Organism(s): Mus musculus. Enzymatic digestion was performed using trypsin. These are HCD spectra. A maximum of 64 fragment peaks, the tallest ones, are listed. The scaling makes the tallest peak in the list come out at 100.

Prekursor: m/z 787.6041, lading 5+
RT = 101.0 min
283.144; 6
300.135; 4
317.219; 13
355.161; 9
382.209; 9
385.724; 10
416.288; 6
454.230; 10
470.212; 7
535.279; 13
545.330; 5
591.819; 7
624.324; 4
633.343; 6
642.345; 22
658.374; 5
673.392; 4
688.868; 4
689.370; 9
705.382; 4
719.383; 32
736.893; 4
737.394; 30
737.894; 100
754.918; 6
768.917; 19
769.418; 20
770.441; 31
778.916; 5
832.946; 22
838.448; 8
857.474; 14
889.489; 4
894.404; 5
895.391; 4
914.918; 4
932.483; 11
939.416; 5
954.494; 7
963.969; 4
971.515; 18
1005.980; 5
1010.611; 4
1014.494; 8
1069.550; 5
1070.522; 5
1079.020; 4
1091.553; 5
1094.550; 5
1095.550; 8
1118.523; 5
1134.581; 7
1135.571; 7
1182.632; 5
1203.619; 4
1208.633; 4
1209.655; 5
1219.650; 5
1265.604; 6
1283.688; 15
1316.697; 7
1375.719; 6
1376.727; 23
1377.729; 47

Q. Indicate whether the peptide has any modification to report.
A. No modification to report.

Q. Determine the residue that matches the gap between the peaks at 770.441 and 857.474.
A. A gap of 87.033 fits serine (S), residue mass 87.032.

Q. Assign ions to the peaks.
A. y3 317.219 | y4 416.288 | y5 545.330 | y6 673.392 | y7 770.441 | y7++ 385.724 | y8 857.474 | y9 971.515 | y10 1134.581 | y18++ 963.969 | y19++ 1014.494 | y20++ 1079.020 | b8 932.483 | b9 1069.550 | b9++ 535.279 | b10 1182.632 | b10++ 591.819 | b11 1283.688 | b11++ 642.345 | b13++ 719.383 | b14++ 768.917 | b15++ 832.946 | b16++ 889.489 | y9-NH3 954.494 | y19-NH3++ 1005.980 | b3-H2O 300.135 | b11-H2O++ 633.343 | int. PQE 355.161 | int. PGVQ 382.209 | int. PQEV 454.230 | int. PEFLHL 737.394 | b14++ M+1 769.418

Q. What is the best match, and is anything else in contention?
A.
- VSMKPEFLHLTPGVQLETGGDHLGQQYNSPQEVIGK 0.99

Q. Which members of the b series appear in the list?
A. b8, b9, b10, b11, b13, b14, b15 and b16.

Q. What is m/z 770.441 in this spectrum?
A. m/z 770.441 is assigned as y7, that is, the last 7 residues (PQEVIGK), charge 1+.

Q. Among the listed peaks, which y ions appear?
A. y3, y4, y5, y6, y7, y8, y9, y10, y18, y19 and y20.

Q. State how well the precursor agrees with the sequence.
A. The calculated m/z is 787.6019, so the error is +2.8 ppm.